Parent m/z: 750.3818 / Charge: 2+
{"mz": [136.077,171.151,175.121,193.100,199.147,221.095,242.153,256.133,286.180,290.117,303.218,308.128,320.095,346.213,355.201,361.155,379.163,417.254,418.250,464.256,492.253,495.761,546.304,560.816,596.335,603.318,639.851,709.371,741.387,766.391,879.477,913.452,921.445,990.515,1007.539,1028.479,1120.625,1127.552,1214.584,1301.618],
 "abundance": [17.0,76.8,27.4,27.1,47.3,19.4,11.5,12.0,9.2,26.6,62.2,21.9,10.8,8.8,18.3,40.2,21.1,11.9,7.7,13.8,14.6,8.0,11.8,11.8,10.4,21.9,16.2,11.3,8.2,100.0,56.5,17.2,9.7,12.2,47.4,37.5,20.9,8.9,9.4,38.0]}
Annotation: y3 +AQK = 346.213; y4 +A = 417.254; y6 +GE = 603.318; y8 +FY = 913.452; y9 +D = 1028.479; y10 +V = 1127.552; y11 +S = 1214.584; y12 +S = 1301.618; b2 +VV = 199.147; b3 +S = 286.180; b4-H2O = 355.201; a2 = 171.151; Imm-Y = 136.077
Best hit: VVSSVDFYGEAAQK [very strong]
Modifications: none
Elemental formula: C67H102N16O23
Precursor mass error: +12.4 ppm
Intensity explained: 33%
Bond coverage: 8 of 13
Observed mass: 1498.749 Da
Residues the ladder does not order: F7-Y8, G9-E10, A12-K14

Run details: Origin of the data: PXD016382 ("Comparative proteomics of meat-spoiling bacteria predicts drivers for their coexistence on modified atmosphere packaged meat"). Recorded for this sample: material: bacterial cells; medium: meat simulation medium; time: exponential growth phase. Proteins were digested with trypsin. The spectra come from Q Exactive HF-X, and fragmentation was by HCD.